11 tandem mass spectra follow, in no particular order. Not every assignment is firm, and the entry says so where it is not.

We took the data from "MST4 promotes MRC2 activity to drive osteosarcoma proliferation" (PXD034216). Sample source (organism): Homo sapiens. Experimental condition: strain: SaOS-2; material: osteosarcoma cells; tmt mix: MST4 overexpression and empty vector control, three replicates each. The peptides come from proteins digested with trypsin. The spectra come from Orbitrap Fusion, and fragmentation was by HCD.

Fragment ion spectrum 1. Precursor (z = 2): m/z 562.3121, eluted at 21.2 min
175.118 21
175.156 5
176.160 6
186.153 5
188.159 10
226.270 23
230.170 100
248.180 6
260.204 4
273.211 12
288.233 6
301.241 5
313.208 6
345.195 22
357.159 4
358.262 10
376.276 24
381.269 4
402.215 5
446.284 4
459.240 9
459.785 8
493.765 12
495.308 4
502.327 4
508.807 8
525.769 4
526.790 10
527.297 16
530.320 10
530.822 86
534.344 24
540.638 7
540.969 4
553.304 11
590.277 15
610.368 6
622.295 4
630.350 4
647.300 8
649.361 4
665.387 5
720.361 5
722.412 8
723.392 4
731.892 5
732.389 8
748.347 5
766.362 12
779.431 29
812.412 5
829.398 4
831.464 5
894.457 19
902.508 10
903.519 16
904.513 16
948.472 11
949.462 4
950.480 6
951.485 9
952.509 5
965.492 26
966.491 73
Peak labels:
* 376.276 = y1 +K[+229.1629]
* 534.344 = y3 +GT
* 665.387 = y4 +M
* 722.412 = y5 +G
* 779.431 = y6 +G
* 345.195 = b1 +[+229.1629]-N[+0.9840]
* 402.215 = b2 +G
* 459.240 = b3 +G
* 590.277 = b4 +M
* 647.300 = b5 +G
* 748.347 = b6 +T
* 358.262 = y1-H2O
* 553.304 = p-H2O++
* 230.170 = whole tag
Interpretation: [+229.1629]-N[+0.9840]GGMGTK[+229.1629]
Assignment confidence: secure
Calculated mass: 1122.6109 Da

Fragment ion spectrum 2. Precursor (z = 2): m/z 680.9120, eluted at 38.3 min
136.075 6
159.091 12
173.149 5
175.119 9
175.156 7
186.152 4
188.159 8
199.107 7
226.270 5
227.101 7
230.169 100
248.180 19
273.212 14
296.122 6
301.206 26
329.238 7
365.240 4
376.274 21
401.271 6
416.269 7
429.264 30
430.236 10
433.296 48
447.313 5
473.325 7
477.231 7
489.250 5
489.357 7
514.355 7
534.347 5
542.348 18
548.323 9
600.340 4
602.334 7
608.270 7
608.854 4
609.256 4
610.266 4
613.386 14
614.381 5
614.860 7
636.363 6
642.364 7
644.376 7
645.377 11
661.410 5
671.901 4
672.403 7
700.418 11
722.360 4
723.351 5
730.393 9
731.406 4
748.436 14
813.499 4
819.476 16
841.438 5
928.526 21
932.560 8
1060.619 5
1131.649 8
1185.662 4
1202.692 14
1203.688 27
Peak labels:
* 376.274 = y1 +K[+229.1629]
* 433.296 = y2 +G
* 548.323 = y3 +N[+0.9840]
* 661.410 = y4 +L
* 748.436 = y5 +S
* 819.476 = y6 +A
* 932.560 = y7 +L
* 1060.619 = y8 +Q
* 301.206 = b1 +[+229.1629]-A
* 429.264 = b2 +Q
* 542.348 = b3 +L
* 613.386 = b4 +A
* 700.418 = b5 +S
* 813.499 = b6 +L
* 928.526 = b7 +N[+0.9840]
* 416.269 = y2-NH3
* 644.376 = y4-NH3
* 731.406 = y5-NH3
* 273.212 = a1
* 401.271 = a2
* 514.355 = a3
* 671.901 = p-H2O++
* 672.403 = p-NH3++
* 230.169 = whole tag
Interpretation: [+229.1629]-AQLASLN[+0.9840]GK[+229.1629]
Assignment confidence: secure
Calculated mass: 1359.8128 Da

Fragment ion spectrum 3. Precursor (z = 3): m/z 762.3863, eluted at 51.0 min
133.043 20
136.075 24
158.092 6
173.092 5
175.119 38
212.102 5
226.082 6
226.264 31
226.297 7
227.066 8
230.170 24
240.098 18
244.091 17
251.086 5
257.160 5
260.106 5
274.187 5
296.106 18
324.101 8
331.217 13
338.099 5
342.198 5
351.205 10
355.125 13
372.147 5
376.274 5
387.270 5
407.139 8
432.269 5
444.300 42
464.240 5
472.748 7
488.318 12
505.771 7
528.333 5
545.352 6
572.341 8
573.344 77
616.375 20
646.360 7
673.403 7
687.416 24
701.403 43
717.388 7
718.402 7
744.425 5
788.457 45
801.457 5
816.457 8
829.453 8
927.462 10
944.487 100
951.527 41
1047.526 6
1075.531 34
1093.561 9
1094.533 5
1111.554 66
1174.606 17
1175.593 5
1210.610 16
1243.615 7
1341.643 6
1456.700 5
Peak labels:
* 175.119 = y1 +R
* 274.187 = y2 +V
* 387.270 = y3 +L
* 488.318 = y4 +T
* 616.375 = y5 +Q
* 687.416 = y6 +A
* 788.457 = y7 +T
* 951.527 = y8 +Y
* 1111.554 = y9 +C[+57.0215]
* 1210.610 = y10 +V
* 1341.643 = y11 +M
* 1456.700 = y12 +D
* 331.217 = b1 +[+229.1629]-T
* 444.300 = b2 +L
* 573.344 = b3 +E
* 701.403 = b4 +Q
* 829.453 = b5 +Q
* 944.487 = b6 +D
* 1075.531 = b7 +M
* 1174.606 = b8 +V
* 158.092 = y1-NH3
* 257.160 = y2-NH3
* 1093.561 = y9-H2O
* 1094.533 = y9-NH3
* 927.462 = b6-NH3
* 545.352 = a3
* 673.403 = a4
* 1047.526 = a7
* 173.092 = TA internal
* 244.091 = QD internal
* 260.106 = VC[+57.0215] internal
* 296.106 = C[+57.0215]Y-CO internal
* 324.101 = C[+57.0215]Y internal
* 372.147 = QQD internal
* 133.043 = immonium C(cam)
* 136.075 = immonium Y
* 230.170 = whole tag
Interpretation: [+229.1629]-TLEQQDMVC[+57.0215]YTAQTLVR
Assignment confidence: secure
Calculated mass: 2284.1394 Da; Specificity: one end was not made by the enzyme

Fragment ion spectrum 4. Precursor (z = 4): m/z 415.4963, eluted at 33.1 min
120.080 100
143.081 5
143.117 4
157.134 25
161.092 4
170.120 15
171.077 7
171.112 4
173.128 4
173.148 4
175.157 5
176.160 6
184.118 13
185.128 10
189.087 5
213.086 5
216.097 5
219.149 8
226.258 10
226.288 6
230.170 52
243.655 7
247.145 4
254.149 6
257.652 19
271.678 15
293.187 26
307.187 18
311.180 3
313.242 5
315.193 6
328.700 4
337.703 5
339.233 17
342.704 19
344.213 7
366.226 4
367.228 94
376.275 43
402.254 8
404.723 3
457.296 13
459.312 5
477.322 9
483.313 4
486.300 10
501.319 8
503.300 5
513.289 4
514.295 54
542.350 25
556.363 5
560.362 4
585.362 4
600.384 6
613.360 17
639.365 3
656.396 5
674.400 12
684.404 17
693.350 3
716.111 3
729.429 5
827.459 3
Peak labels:
* 376.275 = y1 +K[+229.1629]
* 477.322 = y2 +T
* 560.362 = y3 +T[-18.0106]
* 674.400 = y4 +N
* 337.703 = y4++
* 367.228 = b1 +[+229.1629]-H
* 184.118 = b1++
* 514.295 = b2 +F
* 257.652 = b2++
* 613.360 = b3 +V
* 307.187 = b3++
* 684.404 = b4 +A
* 342.704 = b4++
* 459.312 = y2-H2O
* 542.350 = y3-H2O
* 271.678 = y3-H2O++
* 656.396 = y4-H2O
* 328.700 = y4-H2O++
* 339.233 = a1
* 486.300 = a2
* 585.362 = a3
* 143.117 = VA-CO internal
* 157.134 = AL-CO internal
* 161.092 = ST-CO internal
* 171.077 = ST-H2O internal
* 171.112 = VA internal
* 185.128 = AL internal
* 189.087 = ST internal
* 216.097 = TN internal
* 219.149 = FV-CO internal
* 247.145 = FV internal
* 120.080 = immonium F
* 230.170 = whole tag
Interpretation: [+229.1629]-HFVALSTNT[-18.0106]TK[+229.1629]
Assignment confidence: favoured
Other contenders: [+229.1629]-HFVALSTNTT[-18.0106]K[+229.1629] (outside chance)

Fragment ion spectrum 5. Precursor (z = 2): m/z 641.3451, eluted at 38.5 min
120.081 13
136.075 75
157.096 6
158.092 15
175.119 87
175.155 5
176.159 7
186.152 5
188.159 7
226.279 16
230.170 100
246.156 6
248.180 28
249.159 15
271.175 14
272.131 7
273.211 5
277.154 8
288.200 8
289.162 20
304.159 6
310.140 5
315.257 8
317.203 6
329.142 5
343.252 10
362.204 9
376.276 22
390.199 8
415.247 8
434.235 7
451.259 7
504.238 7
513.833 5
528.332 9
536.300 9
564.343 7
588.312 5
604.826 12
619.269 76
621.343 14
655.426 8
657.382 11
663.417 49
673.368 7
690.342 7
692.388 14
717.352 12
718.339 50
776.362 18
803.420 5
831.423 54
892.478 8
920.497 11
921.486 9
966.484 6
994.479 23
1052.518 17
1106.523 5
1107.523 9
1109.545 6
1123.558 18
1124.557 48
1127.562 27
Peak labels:
* 175.119 = y1 +R
* 288.200 = y2 +I
* 451.259 = y3 +Y
* 564.343 = y4 +L
* 663.417 = y5 +V
* 892.478 = y7 +NN[+0.9840]
* 390.199 = b1 +[+229.1629]-C[+57.0215]
* 504.238 = b2 +N
* 619.269 = b3 +N[+0.9840]
* 718.339 = b4 +V
* 831.423 = b5 +L
* 994.479 = b6 +Y
* 158.092 = y1-NH3
* 271.175 = y2-NH3
* 434.235 = y3-NH3
* 362.204 = a1
* 690.342 = a4
* 803.420 = a5
* 966.484 = a6
* 249.159 = LY-CO internal
* 277.154 = LY internal
* 329.142 = NN[+0.9840]V internal
* 136.075 = immonium Y
* 230.170 = whole tag
Interpretation: [+229.1629]-C[+57.0215]NN[+0.9840]VLYIR
Assignment confidence: secure
Calculated mass: 1280.6750 Da

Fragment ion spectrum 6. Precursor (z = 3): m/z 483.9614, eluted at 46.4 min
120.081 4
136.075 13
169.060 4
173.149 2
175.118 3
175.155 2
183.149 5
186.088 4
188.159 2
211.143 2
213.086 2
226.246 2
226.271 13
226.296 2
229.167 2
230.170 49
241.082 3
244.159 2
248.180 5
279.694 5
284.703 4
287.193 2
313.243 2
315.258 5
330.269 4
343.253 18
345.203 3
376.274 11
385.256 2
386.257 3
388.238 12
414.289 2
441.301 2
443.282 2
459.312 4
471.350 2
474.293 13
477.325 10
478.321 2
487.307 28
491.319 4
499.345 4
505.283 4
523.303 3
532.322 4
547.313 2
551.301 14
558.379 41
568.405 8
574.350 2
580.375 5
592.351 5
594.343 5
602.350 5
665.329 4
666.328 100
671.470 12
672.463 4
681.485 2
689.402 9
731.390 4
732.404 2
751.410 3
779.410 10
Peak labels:
* 376.274 = y1 +K[+229.1629]
* 459.312 = y2 +T[-18.0106]
* 558.379 = y3 +V
* 279.694 = y3++
* 671.470 = y4 +L
* 287.193 = b1 +[+229.1629]-G
* 388.238 = b2 +T
* 551.301 = b3 +Y
* 666.328 = b4 +D
* 779.410 = b5 +I
* 441.301 = y2-H2O
* 523.303 = a3
* 136.075 = immonium Y
* 230.170 = whole tag
Interpretation: [+229.1629]-GTYDILVT[-18.0106]K[+229.1629]
Assignment confidence: probable
Calculated mass: 1448.8645 Da

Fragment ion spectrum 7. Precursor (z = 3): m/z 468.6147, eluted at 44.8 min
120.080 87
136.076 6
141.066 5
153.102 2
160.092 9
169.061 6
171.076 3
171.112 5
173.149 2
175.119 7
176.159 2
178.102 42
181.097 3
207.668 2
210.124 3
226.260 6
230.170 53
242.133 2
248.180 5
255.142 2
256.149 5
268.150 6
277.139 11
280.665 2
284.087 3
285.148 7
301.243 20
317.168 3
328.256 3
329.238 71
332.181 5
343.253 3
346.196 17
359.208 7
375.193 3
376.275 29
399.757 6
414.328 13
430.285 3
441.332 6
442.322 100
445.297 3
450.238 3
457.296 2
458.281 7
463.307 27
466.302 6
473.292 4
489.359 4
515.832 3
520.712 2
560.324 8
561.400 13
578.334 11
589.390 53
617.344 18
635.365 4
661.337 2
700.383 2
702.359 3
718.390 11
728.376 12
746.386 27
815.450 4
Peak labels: no ion series assigned
Interpretation: no reliable match

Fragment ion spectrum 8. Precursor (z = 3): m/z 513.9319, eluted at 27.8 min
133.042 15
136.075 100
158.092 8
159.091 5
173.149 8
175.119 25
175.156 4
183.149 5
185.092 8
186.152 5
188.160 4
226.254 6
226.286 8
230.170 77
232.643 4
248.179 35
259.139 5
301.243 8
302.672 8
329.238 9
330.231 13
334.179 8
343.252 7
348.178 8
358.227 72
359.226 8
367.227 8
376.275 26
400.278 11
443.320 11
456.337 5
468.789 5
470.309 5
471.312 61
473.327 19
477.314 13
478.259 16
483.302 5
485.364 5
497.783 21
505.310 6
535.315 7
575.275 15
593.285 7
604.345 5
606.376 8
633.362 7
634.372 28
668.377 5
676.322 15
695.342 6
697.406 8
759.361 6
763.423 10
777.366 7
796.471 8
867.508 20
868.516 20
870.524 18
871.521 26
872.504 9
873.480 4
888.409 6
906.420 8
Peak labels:
* 175.119 = y1 +R
* 478.259 = y4 +TTT
* 593.285 = y5 +D
* 676.322 = y6 +T[-18.0106]
* 777.366 = y7 +T
* 906.420 = y8 +E
* 358.227 = b1 +[+229.1629]-Q
* 471.312 = b2 +L
* 634.372 = b3 +Y
* 763.423 = b4 +E
* 158.092 = y1-NH3
* 259.139 = y2-NH3
* 575.275 = y5-H2O
* 759.361 = y7-H2O
* 888.409 = y8-H2O
* 330.231 = a1
* 443.320 = a2
* 606.376 = a3
* 185.092 = TT[-18.0106] internal
* 136.075 = immonium Y
* 230.170 = whole tag
Interpretation: [+229.1629]-QLYETT[-18.0106]DTTTR
Assignment confidence: favoured
Other contenders: [+229.1629]-QLYETTD[-18.0106]TTTR (outside chance)

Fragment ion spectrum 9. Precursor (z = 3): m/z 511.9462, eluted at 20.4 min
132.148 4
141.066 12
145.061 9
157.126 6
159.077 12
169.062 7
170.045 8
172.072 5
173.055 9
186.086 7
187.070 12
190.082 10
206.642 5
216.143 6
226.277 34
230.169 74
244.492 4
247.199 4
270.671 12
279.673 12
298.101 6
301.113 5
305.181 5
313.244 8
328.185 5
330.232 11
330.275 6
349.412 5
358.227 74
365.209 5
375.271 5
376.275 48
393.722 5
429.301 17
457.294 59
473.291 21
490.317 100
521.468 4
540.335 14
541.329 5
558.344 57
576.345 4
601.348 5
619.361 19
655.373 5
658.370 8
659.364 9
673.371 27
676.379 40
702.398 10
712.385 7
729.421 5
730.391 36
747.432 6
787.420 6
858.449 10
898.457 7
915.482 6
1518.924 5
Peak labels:
* 376.275 = y1 +K[+229.1629]
* 490.317 = y2 +N
* 619.361 = y3 +E
* 676.379 = y4 +G
* 358.227 = b1 +[+229.1629]-Q
* 457.294 = b2 +V
* 558.344 = b3 +T
* 673.371 = b4 +N[+0.9840]
* 730.391 = b5 +G
* 858.449 = b6 +Q
* 473.291 = y2-NH3
* 601.348 = y3-H2O
* 658.370 = y4-H2O
* 787.420 = y5-NH3
* 393.722 = y5-H2O++
* 540.335 = b3-H2O
* 712.385 = b5-H2O
* 330.232 = a1
* 429.301 = a2
* 702.398 = a5
* 145.061 = N[+0.9840]G-CO internal
* 159.077 = GE-CO internal
* 169.062 = GE-H2O internal
* 173.055 = N[+0.9840]G internal
* 186.086 = GQ internal
* 187.070 = GE internal
* 301.113 = N[+0.9840]GQ internal
* 230.169 = whole tag
Interpretation: [+229.1629]-QVTN[+0.9840]GQGENK[+229.1629]
Assignment confidence: secure
Calculated mass: 1532.8200 Da

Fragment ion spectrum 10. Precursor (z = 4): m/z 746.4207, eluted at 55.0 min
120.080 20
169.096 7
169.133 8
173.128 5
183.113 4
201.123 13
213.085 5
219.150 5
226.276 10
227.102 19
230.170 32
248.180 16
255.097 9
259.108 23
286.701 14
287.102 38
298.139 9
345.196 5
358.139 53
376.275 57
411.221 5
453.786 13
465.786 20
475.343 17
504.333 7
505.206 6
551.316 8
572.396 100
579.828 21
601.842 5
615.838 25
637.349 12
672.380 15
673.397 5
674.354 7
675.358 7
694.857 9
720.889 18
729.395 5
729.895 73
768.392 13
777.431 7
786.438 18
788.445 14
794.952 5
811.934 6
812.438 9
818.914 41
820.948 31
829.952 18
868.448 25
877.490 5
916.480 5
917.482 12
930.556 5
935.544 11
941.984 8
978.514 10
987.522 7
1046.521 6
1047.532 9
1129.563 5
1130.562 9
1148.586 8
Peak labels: no ion series assigned
Interpretation: no confident match

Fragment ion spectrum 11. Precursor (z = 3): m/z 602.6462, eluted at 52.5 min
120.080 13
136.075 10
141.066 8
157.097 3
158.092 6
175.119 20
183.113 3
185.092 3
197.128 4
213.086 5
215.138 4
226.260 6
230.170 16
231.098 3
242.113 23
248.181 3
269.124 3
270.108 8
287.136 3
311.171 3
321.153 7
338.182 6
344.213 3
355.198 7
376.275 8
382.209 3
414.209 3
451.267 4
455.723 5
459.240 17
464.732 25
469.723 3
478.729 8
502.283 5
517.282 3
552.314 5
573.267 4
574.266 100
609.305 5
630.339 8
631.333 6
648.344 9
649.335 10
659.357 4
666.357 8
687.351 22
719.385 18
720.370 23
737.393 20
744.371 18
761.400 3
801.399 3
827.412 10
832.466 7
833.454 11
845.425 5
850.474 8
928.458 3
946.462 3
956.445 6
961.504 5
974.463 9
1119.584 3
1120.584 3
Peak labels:
* 175.119 = y1 +R
* 338.182 = y2 +Y
* 451.267 = y3 +L
* 552.314 = y4 +T
* 666.357 = y5 +N
* 737.393 = y6 +A
* 850.474 = y7 +I
* 961.504 = y8 +E[-18.0106]
* 1119.584 = y10 +GT
* 344.213 = b2 +[+229.1629]-GG
* 459.240 = b3 +D
* 574.266 = b4 +D
* 687.351 = b5 +L
* 744.371 = b6 +G
* 845.425 = b7 +T
* 956.445 = b8 +E[-18.0106]
* 158.092 = y1-NH3
* 321.153 = y2-NH3
* 648.344 = y5-H2O
* 649.335 = y5-NH3
* 719.385 = y6-H2O
* 720.370 = y6-NH3
* 832.466 = y7-H2O
* 833.454 = y7-NH3
* 827.412 = b7-H2O
* 659.357 = a5
* 928.458 = a8
* 185.092 = TE[-18.0106]-CO internal
* 197.128 = TL-H2O internal
* 213.086 = TE[-18.0106] internal
* 215.138 = TL internal
* 269.124 = ANT-H2O internal
* 270.108 = GTE[-18.0106] internal
* 287.136 = ANT internal
* 136.075 = immonium Y
* 230.170 = whole tag
* 1120.584 = y10 M+1
Interpretation: [+229.1629]-GGDDLGTE[-18.0106]IANTLYR
Assignment confidence: uncertain
Other contenders: [+229.1629]-GGDDLGT[-18.0106]EIANTLYR (uncertain)